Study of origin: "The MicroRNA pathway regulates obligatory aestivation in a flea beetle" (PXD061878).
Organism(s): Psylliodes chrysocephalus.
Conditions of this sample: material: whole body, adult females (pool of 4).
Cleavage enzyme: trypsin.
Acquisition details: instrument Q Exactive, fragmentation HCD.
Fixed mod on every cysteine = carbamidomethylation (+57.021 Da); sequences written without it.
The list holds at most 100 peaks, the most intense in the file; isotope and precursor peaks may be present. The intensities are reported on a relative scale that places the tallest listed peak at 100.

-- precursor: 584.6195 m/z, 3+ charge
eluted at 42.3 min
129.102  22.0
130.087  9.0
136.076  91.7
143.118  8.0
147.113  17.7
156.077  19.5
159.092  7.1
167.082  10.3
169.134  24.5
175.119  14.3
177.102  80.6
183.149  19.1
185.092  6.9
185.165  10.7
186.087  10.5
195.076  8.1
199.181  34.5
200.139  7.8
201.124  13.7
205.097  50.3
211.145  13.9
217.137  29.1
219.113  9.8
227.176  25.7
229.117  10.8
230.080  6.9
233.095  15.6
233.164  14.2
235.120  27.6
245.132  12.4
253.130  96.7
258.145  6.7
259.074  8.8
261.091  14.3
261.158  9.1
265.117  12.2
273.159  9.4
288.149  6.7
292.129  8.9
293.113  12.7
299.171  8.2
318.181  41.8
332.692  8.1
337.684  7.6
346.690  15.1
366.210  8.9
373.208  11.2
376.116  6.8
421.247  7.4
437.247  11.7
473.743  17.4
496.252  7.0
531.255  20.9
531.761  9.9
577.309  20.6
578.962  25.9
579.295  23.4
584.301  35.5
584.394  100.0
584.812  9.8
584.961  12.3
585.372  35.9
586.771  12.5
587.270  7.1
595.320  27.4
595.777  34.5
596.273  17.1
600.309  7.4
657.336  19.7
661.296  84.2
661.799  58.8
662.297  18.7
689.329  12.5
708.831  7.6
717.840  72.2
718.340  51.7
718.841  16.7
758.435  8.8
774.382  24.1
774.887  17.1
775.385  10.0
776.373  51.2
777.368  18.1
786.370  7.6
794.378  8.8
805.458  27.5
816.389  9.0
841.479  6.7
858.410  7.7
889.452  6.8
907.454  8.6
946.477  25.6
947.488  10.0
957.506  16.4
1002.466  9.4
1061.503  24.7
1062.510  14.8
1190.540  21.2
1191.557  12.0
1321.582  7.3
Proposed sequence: GFILMEDGISCRPEK
Conf.: near certain
Elemental formula: C75H122N20O24S2
Mass error: -0.9 ppm
Bond coverage: 10 of 14
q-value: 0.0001
Protein match: EGF-like domain-containing protein (PSYICH_LOCUS4582, A0A9P0GB86)
Protein positions: 203-217
Neutral mass: 1750.837 Da
Ions assigned: y1-H2O = 129.102; y1-NH3 = 130.087; y1 = 147.113; a2 = 177.102; b2 = 205.097; y2-H2O = 258.145; b3 = 318.181; y3 = 373.208; internal MED = 376.116; y8++ = 473.743; y9++ = 531.255; y9++ iso1 = 531.761; y10-H2O++ = 586.771; y10-H2O++ iso1 = 587.270; y10++ = 595.777; y10++ iso1 = 596.273; y11++ = 661.296; y11++ iso1 = 661.799; y11++ iso2 = 662.297; y12-H2O++ = 708.831; y12++ = 717.840; y12++ iso1 = 718.340; y12++ iso2 = 718.841; y13++ = 774.382; y13++ iso1 = 774.887; y13++ iso2 = 775.385; y6 = 776.373; y7 = 889.452; y8 = 946.477; y8 iso1 = 947.488; y9 = 1061.503; y9 iso1 = 1062.510; y10 = 1190.540; y11 = 1321.582